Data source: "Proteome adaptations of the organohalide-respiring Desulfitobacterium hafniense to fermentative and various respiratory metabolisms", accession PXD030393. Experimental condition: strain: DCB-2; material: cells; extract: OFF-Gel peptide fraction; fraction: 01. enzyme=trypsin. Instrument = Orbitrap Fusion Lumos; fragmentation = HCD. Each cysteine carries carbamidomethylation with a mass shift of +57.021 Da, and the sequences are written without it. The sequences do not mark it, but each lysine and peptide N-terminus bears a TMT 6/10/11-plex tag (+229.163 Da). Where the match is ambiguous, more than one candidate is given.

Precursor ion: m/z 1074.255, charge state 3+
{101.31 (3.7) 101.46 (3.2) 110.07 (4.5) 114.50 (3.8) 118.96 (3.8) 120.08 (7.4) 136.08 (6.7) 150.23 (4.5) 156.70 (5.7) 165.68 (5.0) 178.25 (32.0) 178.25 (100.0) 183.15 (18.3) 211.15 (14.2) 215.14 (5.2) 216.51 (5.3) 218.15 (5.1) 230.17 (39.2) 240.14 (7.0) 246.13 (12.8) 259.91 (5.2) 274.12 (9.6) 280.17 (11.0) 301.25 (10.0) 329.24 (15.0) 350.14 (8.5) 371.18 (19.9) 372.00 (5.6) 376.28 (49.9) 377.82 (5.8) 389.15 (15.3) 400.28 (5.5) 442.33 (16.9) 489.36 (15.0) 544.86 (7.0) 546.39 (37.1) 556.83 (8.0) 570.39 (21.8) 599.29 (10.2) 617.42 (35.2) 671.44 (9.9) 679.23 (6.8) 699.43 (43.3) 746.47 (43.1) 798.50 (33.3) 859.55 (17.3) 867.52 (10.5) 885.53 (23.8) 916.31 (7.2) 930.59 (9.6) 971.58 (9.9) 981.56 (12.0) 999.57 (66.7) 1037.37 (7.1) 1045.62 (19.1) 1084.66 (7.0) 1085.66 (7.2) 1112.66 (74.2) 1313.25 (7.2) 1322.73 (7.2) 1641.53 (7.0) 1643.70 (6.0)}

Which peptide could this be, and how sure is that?
VIQEVSNLPLCLDSTNYDAIEAGLK (99%)

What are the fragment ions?
imm Y 136.08; LP-CO internal 183.15; LP internal 211.15; tag ion 230.17; LC-CO internal 246.13; LC internal 274.12; a1 301.25; b1 329.24; YDA internal 350.14; PLC internal 371.18; y1 376.28; CLD internal 389.15; b2 442.33; y2 489.36; y3 546.39; b3 570.39; PLCLD internal 599.29; y4 617.42; a4 671.44; b4 699.43; y5 746.47; b5 798.50; y6 859.55; b6-H2O 867.52; b6 885.53; y7 930.59; a7 971.58; b7-H2O 981.56; b7 999.57; y8 1045.62; b8 1112.66; y10 1322.73

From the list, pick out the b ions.
b1, b2, b3, b4, b5, b6, b7 and b8.

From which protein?
Dihydropteroate synthase DHPS (Dhaf_2792, B8FX97), residues 65 to 89.